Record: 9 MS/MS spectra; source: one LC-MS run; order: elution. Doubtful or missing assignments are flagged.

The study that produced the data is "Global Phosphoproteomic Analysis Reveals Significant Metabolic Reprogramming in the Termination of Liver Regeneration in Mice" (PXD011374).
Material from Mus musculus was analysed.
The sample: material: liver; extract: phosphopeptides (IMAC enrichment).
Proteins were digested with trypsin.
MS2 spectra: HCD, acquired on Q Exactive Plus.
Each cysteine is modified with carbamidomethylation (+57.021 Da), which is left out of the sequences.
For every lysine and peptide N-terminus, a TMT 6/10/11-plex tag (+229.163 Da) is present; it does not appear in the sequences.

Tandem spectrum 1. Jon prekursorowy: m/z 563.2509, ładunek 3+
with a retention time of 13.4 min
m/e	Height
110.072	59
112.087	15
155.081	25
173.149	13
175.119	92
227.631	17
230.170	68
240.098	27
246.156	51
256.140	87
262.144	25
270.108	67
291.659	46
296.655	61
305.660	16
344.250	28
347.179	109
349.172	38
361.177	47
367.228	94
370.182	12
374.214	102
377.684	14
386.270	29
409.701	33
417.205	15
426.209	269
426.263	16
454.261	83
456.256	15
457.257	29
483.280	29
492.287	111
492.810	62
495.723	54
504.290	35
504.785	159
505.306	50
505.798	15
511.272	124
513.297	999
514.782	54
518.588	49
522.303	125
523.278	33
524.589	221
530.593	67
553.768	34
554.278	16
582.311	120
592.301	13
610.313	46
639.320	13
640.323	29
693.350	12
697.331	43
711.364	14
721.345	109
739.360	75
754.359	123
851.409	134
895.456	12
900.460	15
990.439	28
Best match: HSS[Phospho]SEPGDAHQAR
P(correct): 70%
Runners-up: HSSS[Phospho]EPGDAHQAR (25%)
Interpreted peaks for the leading candidate: 110.072 -> Imm-H, 112.087 -> Imm-R-NH3, 175.119 -> y1, 227.631 -> b2++, 230.170 -> whole tag, 246.156 -> y2, 256.140 -> y4++, 262.144 -> b3-H3PO4++, 270.108 -> PGD internal, 291.659 -> y5++, 305.660 -> b4-H3PO4++, 349.172 -> y6++, 367.228 -> b1, 370.182 -> b5-H3PO4++, 374.214 -> y3, 377.684 -> y7++, 417.205 -> y8-H2O++, 426.209 -> y8++, 426.263 -> a2, 454.261 -> b2, 511.272 -> y4, 523.278 -> b3-H3PO4, 530.593 -> parent-H3PO4+++, 582.311 -> y5, 610.313 -> b4-H3PO4, 697.331 -> y6, 739.360 -> b5-H3PO4, 754.359 -> y7, 851.409 -> y8

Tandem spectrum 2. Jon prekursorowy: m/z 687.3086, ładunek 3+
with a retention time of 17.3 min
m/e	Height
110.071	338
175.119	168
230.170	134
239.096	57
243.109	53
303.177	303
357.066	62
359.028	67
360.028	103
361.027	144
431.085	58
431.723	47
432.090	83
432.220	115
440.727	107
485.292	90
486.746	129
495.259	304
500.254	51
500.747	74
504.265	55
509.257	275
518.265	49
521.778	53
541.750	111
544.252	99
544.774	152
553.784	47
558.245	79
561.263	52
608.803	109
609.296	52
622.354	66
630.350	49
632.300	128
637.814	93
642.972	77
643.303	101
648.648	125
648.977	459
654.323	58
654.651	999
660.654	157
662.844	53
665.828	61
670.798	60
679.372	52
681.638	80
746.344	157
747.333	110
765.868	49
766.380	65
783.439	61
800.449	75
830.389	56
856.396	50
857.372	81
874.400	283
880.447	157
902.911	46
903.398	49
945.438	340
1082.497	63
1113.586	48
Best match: S[Phospho]VSHGSNHAQNAEEQR
P(correct): 60%
Runners-up: SVS[Phospho]HGSNHAQNAEEQR (40%)
Interpreted peaks for the leading candidate: 110.071 -> Imm-H, 175.119 -> y1, 230.170 -> whole tag, 243.109 -> QN internal, 303.177 -> y2, 432.220 -> y3, 440.727 -> b7-H3PO4++, 485.292 -> b3-H3PO4, 509.257 -> b8-H3PO4++, 541.750 -> y9++, 544.774 -> b9-H3PO4++, 558.245 -> b8++, 561.263 -> y4, 608.803 -> b10-H3PO4++, 622.354 -> b4-H3PO4, 632.300 -> y5, 654.651 -> parent-H3PO4+++, 665.828 -> b11-H3PO4++, 670.798 -> y12++, 679.372 -> b5-H3PO4, 681.638 -> parent-NH3+++, 746.344 -> y6, 765.868 -> b13-H3PO4++, 830.389 -> b14-H3PO4++, 856.396 -> y7-H2O, 857.372 -> y7-NH3, 874.400 -> y7, 880.447 -> b7-H3PO4, 945.438 -> y8, 1082.497 -> y9

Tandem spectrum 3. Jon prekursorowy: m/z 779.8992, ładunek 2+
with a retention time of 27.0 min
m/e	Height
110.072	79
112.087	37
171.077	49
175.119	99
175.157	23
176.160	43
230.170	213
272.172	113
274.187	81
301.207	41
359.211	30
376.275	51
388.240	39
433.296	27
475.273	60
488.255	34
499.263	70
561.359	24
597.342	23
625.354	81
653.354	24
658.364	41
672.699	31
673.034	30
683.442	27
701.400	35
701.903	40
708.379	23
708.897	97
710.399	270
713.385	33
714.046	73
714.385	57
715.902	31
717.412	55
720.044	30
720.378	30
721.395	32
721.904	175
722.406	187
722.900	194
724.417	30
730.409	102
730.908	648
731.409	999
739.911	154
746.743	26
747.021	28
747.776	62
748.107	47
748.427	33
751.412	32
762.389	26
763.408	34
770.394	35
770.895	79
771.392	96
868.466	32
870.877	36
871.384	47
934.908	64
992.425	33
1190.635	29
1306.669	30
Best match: ASSPATS[Phospho]SQGK
P(correct): 50%
Runners-up: ASSPATSS[Phospho]QGK (35%); ASS[Phospho]PATSSQGK (5%)
Interpreted peaks for the leading candidate: 230.170 -> whole tag, 301.207 -> b1, 359.211 -> y5-H3PO4++, 376.275 -> y1, 388.240 -> b2, 433.296 -> y2, 475.273 -> b3, 561.359 -> y3, 625.354 -> b5-H2O, 717.412 -> y5-H3PO4, 730.908 -> parent-H3PO4++, 731.409 -> parent-H3PO4++ isotope, 770.895 -> parent-H2O++, 771.392 -> parent-NH3++

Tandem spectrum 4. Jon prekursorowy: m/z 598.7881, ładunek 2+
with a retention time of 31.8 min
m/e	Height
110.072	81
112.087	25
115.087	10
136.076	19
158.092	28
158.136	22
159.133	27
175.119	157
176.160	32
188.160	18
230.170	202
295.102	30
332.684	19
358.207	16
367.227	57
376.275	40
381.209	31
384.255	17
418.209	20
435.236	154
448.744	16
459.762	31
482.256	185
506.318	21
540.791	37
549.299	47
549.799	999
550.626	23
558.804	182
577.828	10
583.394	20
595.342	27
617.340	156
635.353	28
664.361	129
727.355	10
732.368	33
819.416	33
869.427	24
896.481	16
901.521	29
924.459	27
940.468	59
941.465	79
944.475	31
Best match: HDLS[Phospho]PYR
P(correct): 99%
Interpreted peaks: 110.072 -> Imm-H, 112.087 -> Imm-R-NH3, 136.076 -> Imm-Y, 158.092 -> y1-NH3, 175.119 -> y1, 230.170 -> whole tag, 332.684 -> b4-H3PO4++, 367.227 -> b1, 381.209 -> b5-H3PO4++, 418.209 -> y3-NH3, 435.236 -> y3, 482.256 -> b2, 549.799 -> parent-H3PO4++, 595.342 -> b3, 617.340 -> y5-H3PO4, 664.361 -> b4-H3PO4, 732.368 -> y6-H3PO4

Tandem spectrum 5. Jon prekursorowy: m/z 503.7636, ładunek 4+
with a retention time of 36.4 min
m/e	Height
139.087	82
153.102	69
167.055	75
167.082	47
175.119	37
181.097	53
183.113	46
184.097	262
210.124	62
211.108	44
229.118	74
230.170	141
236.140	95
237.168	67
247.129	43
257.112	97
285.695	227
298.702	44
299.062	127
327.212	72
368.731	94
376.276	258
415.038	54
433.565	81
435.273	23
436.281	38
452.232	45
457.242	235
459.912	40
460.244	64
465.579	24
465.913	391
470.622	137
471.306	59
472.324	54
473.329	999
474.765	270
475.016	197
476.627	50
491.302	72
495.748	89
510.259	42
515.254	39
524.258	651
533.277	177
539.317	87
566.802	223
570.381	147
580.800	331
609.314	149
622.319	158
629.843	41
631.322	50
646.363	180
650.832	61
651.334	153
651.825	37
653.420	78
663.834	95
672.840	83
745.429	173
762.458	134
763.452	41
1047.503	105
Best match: RQEMESGITT[Phospho]PPK
P(correct): 95%
Interpreted peaks: 230.170 -> whole tag, 237.168 -> y2++, 285.695 -> y3++, 327.212 -> y4-H3PO4++, 376.276 -> y1, 452.232 -> b5++, 473.329 -> y2, 495.748 -> b6++, 515.254 -> b7-H2O++, 524.258 -> b7++, 570.381 -> y3, 580.800 -> b8++, 622.319 -> b9-H2O++, 631.322 -> b9++, 653.420 -> y4-H3PO4, 672.840 -> b10-H3PO4++, 1047.503 -> b7

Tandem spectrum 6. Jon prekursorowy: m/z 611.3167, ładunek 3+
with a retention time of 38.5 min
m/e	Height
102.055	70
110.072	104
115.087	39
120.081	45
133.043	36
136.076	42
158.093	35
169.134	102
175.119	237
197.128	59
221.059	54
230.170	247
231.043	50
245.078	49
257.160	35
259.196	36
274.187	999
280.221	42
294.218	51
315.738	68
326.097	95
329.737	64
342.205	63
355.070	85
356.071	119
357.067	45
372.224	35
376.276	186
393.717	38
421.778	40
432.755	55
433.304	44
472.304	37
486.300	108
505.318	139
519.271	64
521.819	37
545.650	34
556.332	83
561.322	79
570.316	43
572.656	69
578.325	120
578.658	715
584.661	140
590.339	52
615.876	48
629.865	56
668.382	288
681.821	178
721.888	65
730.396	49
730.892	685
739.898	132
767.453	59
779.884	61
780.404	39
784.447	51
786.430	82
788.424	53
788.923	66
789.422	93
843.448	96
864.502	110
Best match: KAPSEAS[Phospho]FSDVR
P(correct): 95%
Interpreted peaks: 102.055 -> Imm-E, 120.081 -> Imm-F, 158.093 -> y1-NH3, 175.119 -> y1, 230.170 -> whole tag, 257.160 -> y2-NH3, 274.187 -> y2, 294.218 -> b1++, 329.737 -> b2++, 421.778 -> b4++, 486.300 -> b5++, 521.819 -> b6++, 556.332 -> b7-H3PO4++, 578.658 -> parent-H3PO4+++, 629.865 -> b8-H3PO4++, 730.892 -> b10-H3PO4++, 779.884 -> b10++

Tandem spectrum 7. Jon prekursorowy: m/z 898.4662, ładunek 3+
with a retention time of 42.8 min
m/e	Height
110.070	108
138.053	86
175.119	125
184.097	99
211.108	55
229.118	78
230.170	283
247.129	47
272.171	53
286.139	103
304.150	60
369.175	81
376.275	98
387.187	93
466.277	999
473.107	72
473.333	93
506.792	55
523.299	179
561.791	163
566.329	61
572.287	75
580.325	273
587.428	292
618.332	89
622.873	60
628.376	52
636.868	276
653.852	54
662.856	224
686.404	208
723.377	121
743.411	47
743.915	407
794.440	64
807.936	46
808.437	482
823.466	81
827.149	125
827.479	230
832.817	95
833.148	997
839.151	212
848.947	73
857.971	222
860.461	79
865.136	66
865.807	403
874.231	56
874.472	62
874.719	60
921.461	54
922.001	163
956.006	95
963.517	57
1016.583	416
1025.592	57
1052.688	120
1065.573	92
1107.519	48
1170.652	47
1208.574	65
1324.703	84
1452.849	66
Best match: KPLSVS[Phospho]PSTDGLRSPS[Phospho]PPPR
P(correct): 50%
Runners-up: KPLSVS[Phospho]PSTDGLRS[Phospho]PSPPPR (20%); KPLS[Phospho]VSPSTDGLRSPS[Phospho]PPPR (15%); KPLS[Phospho]VSPSTDGLRS[Phospho]PSPPPR (5%)
Interpreted peaks for the leading candidate: 175.119 -> y1, 230.170 -> whole tag, 272.171 -> y2, 286.139 -> PST internal, 387.187 -> TDGL internal, 466.277 -> y4, 523.299 -> y10-H3PO4++, 572.287 -> y10++, 587.428 -> b1, 723.377 -> y14-H3PO4++, 865.807 -> parent-H3PO4+++, 1052.688 -> b6-H3PO4, 1065.573 -> b16-H3PO4++, 1452.849 -> b10-H3PO4

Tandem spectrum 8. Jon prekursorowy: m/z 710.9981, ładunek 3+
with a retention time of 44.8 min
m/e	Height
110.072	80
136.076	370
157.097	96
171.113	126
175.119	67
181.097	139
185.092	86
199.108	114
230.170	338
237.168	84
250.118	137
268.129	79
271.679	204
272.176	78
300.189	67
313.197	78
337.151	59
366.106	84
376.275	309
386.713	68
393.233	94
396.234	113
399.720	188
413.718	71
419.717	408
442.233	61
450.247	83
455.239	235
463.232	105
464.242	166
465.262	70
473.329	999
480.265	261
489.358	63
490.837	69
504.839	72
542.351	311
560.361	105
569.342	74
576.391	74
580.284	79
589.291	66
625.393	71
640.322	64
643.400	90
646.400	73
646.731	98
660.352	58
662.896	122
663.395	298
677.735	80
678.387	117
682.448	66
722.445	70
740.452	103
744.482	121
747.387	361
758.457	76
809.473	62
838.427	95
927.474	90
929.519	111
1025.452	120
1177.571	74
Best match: YSPTS[Phospho]PTYSPTS[Phospho]PK
P(correct): 80%
Runners-up: YSPT[Phospho]SPTYSPTS[Phospho]PK (10%)
Interpreted peaks for the leading candidate: 136.076 -> Imm-Y, 157.097 -> SP-CO internal, 171.113 -> PT-CO internal, 181.097 -> PT-H2O internal, 185.092 -> SP internal, 199.108 -> PT internal, 230.170 -> whole tag, 237.168 -> y2++, 271.679 -> y3-H3PO4++, 366.106 -> PTS[Phospho] internal, 376.275 -> y1, 393.233 -> b1, 419.717 -> y5++, 463.232 -> y6++, 473.329 -> y2, 480.265 -> b2, 542.351 -> y3-H3PO4, 640.322 -> y3, 643.400 -> y4-H3PO4, 660.352 -> b4-H2O, 740.452 -> y5-H3PO4, 747.387 -> b5-H3PO4, 838.427 -> y5, 1025.452 -> b7-H2O

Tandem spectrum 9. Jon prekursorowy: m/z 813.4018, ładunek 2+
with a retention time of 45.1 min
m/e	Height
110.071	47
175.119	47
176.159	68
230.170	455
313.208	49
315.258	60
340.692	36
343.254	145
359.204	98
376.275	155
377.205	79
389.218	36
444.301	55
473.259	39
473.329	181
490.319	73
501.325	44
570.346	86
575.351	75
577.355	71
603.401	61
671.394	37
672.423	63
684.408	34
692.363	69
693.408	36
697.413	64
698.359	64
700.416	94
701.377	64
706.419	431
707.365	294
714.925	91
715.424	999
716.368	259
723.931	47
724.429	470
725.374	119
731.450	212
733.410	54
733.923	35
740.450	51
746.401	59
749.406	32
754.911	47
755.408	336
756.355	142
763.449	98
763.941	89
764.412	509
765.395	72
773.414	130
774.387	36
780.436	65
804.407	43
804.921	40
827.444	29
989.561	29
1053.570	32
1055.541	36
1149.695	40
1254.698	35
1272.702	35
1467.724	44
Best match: LTGS[Phospho]TSS[Phospho]LNK
P(correct): 75%
Runners-up: LTGSTS[Phospho]S[Phospho]LNK (10%); LTGS[Phospho]TS[Phospho]SLNK (10%); LTGST[Phospho]SS[Phospho]LNK (5%)
Interpreted peaks for the leading candidate: 230.170 -> whole tag, 315.258 -> a1, 343.254 -> b1, 376.275 -> y1, 444.301 -> b2, 473.329 -> a3, 490.319 -> y2, 501.325 -> b3, 570.346 -> b4-H3PO4, 603.401 -> y3, 671.394 -> b5-H3PO4, 672.423 -> y4-H3PO4, 764.412 -> parent-H3PO4++